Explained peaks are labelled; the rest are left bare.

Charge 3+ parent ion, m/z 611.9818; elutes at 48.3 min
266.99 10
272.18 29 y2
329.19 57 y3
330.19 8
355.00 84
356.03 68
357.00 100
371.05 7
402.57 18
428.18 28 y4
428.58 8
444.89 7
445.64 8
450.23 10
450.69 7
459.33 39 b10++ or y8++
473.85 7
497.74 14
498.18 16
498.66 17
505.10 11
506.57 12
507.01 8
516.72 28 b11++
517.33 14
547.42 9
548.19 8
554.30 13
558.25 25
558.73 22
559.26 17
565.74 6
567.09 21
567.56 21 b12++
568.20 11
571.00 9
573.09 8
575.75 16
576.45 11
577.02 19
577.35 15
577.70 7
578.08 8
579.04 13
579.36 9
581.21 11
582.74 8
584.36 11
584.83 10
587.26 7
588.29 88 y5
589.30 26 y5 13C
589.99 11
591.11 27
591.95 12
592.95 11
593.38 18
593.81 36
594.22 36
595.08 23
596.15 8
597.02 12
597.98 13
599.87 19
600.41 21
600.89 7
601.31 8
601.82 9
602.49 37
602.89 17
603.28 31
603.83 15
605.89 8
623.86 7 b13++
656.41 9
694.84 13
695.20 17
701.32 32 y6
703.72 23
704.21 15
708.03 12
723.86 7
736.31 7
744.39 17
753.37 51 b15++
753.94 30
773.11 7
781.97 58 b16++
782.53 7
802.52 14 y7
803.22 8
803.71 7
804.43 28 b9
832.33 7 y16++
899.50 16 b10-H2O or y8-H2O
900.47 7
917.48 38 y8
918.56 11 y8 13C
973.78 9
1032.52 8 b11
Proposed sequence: LGVHGPGADIDTLC[Carbamidomethyl]VGPR
Conf.: very high, 99%
Not ruled out: -
PTMs: carbamidomethylation on C14; Calculated monoisotopic mass: 1832.9203 Da; Intensity explained: 31%; Bonds covered: 9 of 17; Stretches of unproven order: L1-G2, V3-D9, P17-R18

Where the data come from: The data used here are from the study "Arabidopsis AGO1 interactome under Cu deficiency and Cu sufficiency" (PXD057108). The biological source of the sample is Arabidopsis thaliana. The study searches for proteins interacting with ARGONAUTE 1 (AGO1) in Arabidopsis seedlings grown under copper deficiency or copper sufficiency. Twin-Strep-tagged AGO1 complexes from independent transgenic lines were affinity purified and identified by tandem MS, with a TST-GFP line as a control for nonspecific binding. Sample conditions: strain: Col-0; material: seedlings; time: 12 days growth; extract: Strep-Tactin affinity purification of TST-AGO1 complexes. Digested with trypsin. The measurements used Orbitrap Fusion as the mass spectrometer and CID for fragmentation. Expect fragment mass errors of up to 0.5 m/z.